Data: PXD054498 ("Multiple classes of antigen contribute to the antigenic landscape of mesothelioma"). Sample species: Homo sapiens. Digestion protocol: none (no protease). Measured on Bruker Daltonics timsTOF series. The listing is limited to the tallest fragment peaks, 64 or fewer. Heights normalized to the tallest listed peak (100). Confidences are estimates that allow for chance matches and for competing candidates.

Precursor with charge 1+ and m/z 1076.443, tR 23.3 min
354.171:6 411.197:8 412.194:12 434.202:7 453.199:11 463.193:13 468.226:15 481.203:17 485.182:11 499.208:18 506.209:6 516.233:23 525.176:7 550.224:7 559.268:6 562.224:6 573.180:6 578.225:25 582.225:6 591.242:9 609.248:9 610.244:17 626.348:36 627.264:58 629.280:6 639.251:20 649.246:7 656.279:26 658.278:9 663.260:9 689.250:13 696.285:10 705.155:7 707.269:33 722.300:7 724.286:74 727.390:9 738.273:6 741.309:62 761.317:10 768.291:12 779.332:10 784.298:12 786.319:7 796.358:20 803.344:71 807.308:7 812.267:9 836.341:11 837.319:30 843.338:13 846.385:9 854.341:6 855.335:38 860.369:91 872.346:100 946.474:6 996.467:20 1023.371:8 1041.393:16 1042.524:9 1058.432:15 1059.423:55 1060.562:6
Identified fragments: y4 = 578.225, y6 +PQ = 803.344, y7 +G = 860.369, b5 = 499.208, b6 +Q = 627.264, b7 +N = 741.309, b8 +M = 872.346, y6-NH3 = 786.319, y7-NH3 = 843.338, b5-H2O = 481.203, b6-H2O = 609.248, b6-NH3 = 610.244, b7-NH3 = 724.286, b8-H2O = 854.341, p-H2O = 1058.432, p-NH3 = 1059.423, int PQQ = 354.171, int GPQQ = 411.197
Best hit: SEGPQQNMW
Confidence: 0.99
Mods: none
Formula: C45H65N13O16S
Monoisotopic mass: 1075.4393 Da
Intensity explained: 53%
Backbone bonds with an ion: 6 of 8
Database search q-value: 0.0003
From protein: AT-rich interactive domain-containing protein 1B (ARID1B, Q8NFD5)
Location: 1527-1535